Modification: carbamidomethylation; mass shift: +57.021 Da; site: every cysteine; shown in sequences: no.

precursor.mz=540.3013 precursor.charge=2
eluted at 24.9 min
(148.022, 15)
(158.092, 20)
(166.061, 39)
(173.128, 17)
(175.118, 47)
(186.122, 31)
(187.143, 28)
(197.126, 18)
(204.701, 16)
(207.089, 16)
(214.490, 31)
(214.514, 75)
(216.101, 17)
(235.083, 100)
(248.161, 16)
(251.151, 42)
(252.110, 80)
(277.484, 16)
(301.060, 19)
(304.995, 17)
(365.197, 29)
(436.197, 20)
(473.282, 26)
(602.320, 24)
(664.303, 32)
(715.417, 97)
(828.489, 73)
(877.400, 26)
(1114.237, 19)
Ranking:
1. NHLLEANLR (confidence 99%)
Mods: none
Formula: C46H78N16O14
Precursor mass error: -0.3 ppm
Matched intensity: 54%
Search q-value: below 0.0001
Organism: Mycobacterium tuberculosis
Order not shown by the fragments: N1-H2, A6-L8
Marked peaks: 175.12: y1+; 473.28: y4+; 602.32: y5+; 715.42: y6+; 828.49: y7+; 252.11: b2+; 365.20: b3+; 158.09: y1-NH3+; 235.08: b2-NH3+; 251.15: int(HL)

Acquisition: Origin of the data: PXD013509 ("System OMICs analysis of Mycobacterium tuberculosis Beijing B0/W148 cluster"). The sample derives from Mycobacterium tuberculosis. Conditions of this sample: material: cells; medium: Middlebrook 7H9 with OADC; extract: whole-cell lysate, in-gel trypsin digest. Digestion: trypsin. Spectra from Q Exactive.